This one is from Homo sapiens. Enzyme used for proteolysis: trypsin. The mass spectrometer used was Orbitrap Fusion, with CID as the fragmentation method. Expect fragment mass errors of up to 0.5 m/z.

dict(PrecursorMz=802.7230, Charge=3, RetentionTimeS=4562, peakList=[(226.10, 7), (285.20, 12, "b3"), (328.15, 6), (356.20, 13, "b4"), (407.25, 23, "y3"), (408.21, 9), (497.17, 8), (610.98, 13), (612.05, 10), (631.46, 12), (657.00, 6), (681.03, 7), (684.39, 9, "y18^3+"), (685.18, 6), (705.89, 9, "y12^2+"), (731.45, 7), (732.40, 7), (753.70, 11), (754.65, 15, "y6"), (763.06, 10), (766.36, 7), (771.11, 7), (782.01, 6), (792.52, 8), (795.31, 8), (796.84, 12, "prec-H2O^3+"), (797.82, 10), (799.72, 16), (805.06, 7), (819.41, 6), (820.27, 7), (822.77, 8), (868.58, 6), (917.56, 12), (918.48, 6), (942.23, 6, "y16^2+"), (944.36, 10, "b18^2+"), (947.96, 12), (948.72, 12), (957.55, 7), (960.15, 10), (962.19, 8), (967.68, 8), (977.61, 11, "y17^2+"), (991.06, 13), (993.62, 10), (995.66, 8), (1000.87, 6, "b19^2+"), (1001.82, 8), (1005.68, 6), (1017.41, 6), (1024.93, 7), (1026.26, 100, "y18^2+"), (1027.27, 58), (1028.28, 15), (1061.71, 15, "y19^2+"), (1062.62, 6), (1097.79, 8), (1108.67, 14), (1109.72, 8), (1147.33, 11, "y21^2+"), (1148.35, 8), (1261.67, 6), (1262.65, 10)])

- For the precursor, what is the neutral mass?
  Mass (neutral) 2405.147 Da, computed as (m/z − 1.00728) × 3.

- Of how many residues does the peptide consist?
  Its length is 22 residues.

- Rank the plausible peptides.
  LGNAPAEVDEEGKDINPHIPQY (0.99)

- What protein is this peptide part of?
  Pre-mRNA-splicing factor SLU7 (SLU7, O95391), residues 45 to 66.

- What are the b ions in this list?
  b3, b4, b18 and b19.

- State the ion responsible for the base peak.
  The m/z 1026.26 peak is y18^2+, meaning the last 18 residues (PAEVDEEGKDINPHIPQY), charge 2+.

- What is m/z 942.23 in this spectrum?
  The ion at m/z 942.23 is y16^2+, corresponding to the last 16 residues (EVDEEGKDINPHIPQY), charge 2+.